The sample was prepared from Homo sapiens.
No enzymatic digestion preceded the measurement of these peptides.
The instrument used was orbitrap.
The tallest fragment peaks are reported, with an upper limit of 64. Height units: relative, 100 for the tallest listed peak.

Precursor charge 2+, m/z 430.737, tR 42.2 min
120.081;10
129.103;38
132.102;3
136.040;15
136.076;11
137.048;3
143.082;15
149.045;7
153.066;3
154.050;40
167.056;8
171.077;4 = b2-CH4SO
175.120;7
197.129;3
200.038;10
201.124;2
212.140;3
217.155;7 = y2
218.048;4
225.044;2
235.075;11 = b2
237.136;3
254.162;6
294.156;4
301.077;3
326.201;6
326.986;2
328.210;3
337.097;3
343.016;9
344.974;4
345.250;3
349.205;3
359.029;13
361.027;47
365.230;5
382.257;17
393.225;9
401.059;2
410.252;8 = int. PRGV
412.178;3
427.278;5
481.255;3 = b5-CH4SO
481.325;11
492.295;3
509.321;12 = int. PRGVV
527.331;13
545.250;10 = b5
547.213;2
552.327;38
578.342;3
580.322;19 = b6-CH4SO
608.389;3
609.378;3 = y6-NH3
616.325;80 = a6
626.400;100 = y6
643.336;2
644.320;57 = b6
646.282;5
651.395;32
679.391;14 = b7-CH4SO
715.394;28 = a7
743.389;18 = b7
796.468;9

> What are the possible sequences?
SM[Oxidation]PRGVVV - 98%

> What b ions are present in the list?
b2, b5, b6 and b7.